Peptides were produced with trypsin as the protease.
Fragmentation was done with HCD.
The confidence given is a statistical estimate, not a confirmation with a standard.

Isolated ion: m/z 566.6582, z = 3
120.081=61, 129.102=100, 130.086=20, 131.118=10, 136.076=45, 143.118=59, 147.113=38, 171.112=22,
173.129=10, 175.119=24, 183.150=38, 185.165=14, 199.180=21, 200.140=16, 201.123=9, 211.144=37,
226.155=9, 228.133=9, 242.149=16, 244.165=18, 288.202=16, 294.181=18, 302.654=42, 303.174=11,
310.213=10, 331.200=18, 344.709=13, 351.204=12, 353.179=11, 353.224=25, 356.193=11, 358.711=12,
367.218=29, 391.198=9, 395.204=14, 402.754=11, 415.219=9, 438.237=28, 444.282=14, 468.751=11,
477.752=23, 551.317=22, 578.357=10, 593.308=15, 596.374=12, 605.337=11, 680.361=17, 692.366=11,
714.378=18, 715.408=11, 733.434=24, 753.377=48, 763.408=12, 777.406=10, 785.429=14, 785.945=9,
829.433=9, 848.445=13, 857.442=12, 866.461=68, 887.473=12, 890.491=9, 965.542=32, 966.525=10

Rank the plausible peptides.
KPLVGTHVISDISGFK
P(correct): 0.99
Other contenders: none

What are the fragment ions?
m/z 147.11: y1
m/z 294.18: y2
m/z 351.20: y3
m/z 438.24: y4
m/z 551.32: y5
m/z 753.38: y7
m/z 866.46: y8
m/z 965.54: y9
m/z 680.36: y13++
m/z 785.43: y15++
m/z 226.16: b2
m/z 596.37: b6
m/z 733.43: b7
m/z 367.22: b7++
m/z 129.10: y1-H2O
m/z 130.09: y1-NH3
m/z 848.45: y8-H2O
m/z 593.31: y11-H2O++
m/z 211.14: b4-NH3++
m/z 578.36: b6-H2O
m/z 358.71: b7-NH3++
m/z 173.13: int IS-CO
m/z 201.12: int IS
m/z 310.21: int PLV
m/z 395.20: int VGTH
m/z 415.22: int VISD
m/z 605.34: int PLVGTH
m/z 120.08: immonium F

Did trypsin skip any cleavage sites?
None present.